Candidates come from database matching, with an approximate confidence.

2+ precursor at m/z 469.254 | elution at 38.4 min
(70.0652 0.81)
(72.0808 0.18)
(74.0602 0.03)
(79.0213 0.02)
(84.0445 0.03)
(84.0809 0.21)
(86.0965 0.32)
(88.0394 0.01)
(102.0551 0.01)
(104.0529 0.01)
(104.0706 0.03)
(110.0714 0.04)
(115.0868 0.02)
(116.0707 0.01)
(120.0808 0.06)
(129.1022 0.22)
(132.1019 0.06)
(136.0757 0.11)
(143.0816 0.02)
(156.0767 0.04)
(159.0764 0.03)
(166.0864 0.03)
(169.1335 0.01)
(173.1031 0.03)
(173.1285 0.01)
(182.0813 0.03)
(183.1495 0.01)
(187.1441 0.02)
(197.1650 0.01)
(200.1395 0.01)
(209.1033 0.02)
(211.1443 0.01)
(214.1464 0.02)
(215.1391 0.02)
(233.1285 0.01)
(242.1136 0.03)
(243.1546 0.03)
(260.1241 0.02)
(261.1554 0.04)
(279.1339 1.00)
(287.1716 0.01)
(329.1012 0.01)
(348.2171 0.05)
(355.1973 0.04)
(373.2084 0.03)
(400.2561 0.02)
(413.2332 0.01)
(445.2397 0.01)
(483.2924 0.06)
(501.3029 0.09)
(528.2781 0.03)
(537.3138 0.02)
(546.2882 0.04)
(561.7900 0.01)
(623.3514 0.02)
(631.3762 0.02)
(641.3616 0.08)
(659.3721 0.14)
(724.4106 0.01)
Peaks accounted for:
y1+ +Y	182.0813
y2+ +P	279.1339
b2+ +SA	159.0764
b3+ +K	287.1716
b5+ +SA	445.2397
b6+ +T	546.2882
b7+ +L	659.3721
b6-H2O+	528.2781
b7-H2O+	641.3616
a7+	631.3762
internal-LP-CO	183.1495
internal-TL-CO	187.1441
internal-AK	200.1395
internal-LP	211.1443
internal-TL	215.1391
internal-SAT-H2O	242.1136
internal-SAT	260.1241
internal-SATL	373.2084
immonium P	70.0652
immonium T	74.0602
immonium K-NH3	84.0809
immonium L/I	86.0965
immonium Y	136.0757
Peptide: SAKSATLPY
Est. probability: 99%
Modifications: none | Chemical formula: C42H68N10O14 | Protein's organism: Homo sapiens | Observed mass: 936.493 Da | Order not shown by the fragments: S1-A2, S4-A5

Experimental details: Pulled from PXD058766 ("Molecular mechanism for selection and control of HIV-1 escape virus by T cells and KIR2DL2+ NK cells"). Species in the dataset: Homo sapiens and Human immunodeficiency virus 1. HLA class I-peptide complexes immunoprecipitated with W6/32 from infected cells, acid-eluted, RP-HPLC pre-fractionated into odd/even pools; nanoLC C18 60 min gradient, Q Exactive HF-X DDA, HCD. Sample conditions: strain: CD4.221-C*12:02; material: B lymphoblastoid cells; treatment: HIV-1 NL4-3 PolV472A infection; genotype: virus Pol V472A mutant; time: 3 days post infection; extract: HLA class I peptides (W6/32 immunoprecipitation); fraction: odd fraction pool. The peptides were measured without protease digestion.